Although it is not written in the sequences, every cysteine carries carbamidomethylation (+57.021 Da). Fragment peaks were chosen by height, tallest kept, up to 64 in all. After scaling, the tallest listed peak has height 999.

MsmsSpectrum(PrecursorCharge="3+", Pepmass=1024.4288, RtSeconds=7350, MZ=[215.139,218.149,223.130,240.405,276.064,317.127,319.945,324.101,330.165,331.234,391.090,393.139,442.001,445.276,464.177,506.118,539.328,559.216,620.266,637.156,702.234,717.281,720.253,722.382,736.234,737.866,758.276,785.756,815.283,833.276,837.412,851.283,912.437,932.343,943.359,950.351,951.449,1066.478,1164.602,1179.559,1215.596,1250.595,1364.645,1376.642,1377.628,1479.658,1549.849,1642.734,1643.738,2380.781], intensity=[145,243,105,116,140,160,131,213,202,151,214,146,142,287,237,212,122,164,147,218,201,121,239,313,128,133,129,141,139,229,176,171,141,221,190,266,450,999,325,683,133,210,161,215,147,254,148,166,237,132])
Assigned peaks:
y2 218.149
y3 331.234
y4 445.276
y6 722.382
y7 837.412
y8 951.449
y9 1066.478
y10 1179.559
y11 1250.595
y12 1364.645
y13 1479.658
y14 1642.734
b2 215.139
b3 330.165
b6 720.253
b7 851.283
b8 950.351
b6-H2O 702.234
b7-H2O 833.276
b8-H2O 932.343
internal-DC 276.064
internal-CGV 317.127
internal-YC 324.101
internal-DCD 391.090
internal-YDN 393.139
internal-YDNA 464.177
internal-DCDD 506.118
y14 isotope 1643.738
Rank 1: TLDCDDMVYCGVYDNALDNDNYNLAK
Estimated probability: 99%
Also possible: none
Modifications: only the fixed ones
Theoretical neutral mass: 3070.2631 Da
Precursor error: +0.5 ppm
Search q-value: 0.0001
Order not shown by the fragments: T1-L2, C4-D6, Y9-V12, N21-Y22, A25-K26

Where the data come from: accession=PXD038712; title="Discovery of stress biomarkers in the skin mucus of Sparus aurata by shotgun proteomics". Species of origin: Sparus aurata. Recorded for this sample: material: skin mucus; treatment: hypoxia. The proteins had been digested by trypsin. Measurements were performed with Q Exactive as the instrument.